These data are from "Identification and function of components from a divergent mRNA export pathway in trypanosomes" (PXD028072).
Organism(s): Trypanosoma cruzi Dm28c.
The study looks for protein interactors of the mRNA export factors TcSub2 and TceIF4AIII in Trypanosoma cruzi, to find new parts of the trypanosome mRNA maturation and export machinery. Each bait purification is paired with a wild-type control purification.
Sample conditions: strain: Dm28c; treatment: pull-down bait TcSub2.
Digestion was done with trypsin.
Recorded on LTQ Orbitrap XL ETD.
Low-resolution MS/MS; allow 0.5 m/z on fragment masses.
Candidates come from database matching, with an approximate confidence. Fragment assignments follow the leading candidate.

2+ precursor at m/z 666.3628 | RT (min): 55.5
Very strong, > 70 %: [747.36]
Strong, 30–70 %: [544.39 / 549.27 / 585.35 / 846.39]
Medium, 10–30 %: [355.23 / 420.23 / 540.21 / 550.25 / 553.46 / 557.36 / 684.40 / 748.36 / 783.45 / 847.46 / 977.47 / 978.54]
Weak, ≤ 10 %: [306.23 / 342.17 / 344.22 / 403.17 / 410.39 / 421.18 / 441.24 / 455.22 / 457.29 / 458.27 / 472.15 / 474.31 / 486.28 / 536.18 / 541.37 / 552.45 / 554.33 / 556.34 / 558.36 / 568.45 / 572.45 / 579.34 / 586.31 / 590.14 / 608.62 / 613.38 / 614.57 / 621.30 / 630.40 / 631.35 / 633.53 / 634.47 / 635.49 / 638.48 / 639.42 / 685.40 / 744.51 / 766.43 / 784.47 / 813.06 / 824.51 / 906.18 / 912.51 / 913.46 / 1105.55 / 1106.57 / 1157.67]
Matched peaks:
ion	m/z
y2	306.23
y3	420.23
y4	549.27
y6	747.36
y7	846.39
y8	977.47
y9	1105.55
y9++	553.46
b3	355.23
b4	486.28
b5	585.35
b6	684.40
b7	783.45
b8	912.51
b10	1157.67
y3-NH3	403.17
y5-NH3	631.35
y9-H2O++	544.39
b7-NH3	766.43
a5	557.36
y3 iso1	421.18
y4 iso1	550.25
b5 iso1	586.31
b6 iso1	685.40
y6 iso1	748.36
b7 iso1	784.47
y7 iso1	847.46
b8 iso1	913.46
y8 iso1	978.54
y9 iso1	1106.57
Hits: {"LLQMVVVENMR": "99%"}
Formula: C57H102N16O16S2; Monoisotopic mass: 1330.7101 Da; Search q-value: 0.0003; Source protein: Glycerate kinase (TCDM_06036, V5AXK4); Protein's organism: Trypanosoma cruzi